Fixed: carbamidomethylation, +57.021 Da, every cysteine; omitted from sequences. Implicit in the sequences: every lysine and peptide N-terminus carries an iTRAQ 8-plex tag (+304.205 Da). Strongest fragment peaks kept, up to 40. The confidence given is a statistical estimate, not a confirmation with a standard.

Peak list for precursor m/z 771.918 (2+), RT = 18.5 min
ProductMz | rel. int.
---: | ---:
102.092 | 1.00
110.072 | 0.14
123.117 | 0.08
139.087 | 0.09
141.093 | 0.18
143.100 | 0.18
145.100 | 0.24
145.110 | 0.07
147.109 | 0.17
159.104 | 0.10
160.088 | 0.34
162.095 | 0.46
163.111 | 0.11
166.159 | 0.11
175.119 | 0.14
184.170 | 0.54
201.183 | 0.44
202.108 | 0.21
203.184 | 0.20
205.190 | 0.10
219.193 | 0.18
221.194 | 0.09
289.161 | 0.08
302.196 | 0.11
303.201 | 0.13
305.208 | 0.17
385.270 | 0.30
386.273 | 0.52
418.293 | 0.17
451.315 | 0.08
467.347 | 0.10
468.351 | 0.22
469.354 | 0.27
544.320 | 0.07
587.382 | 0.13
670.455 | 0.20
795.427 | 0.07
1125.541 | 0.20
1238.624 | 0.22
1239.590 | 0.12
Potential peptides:
* LSNENHGIAQR (confidence 0.90)
Modifications: only the fixed ones; Calculated mass: 1541.8217 Da; Intensity explained: 9%; Bonds covered: 4 of 10; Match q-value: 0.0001; Protein match: Inter-alpha-trypsin inhibitor heavy chain H2 (ITIH2, P19823); Residues: 465-475; Protein's organism: Homo sapiens
Ions assigned: 110.07 = imm. H; 175.12 = y1; 418.29 = b1; 544.32 = y5; 795.43 = y7; 1125.54 = y10

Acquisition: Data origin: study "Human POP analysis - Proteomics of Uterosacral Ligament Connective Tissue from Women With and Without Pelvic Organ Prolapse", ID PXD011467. The analysed material came from Homo sapiens. The sample: material: uterosacral ligament connective tissue. Proteins were digested with trypsin. Acquired on Q Exactive.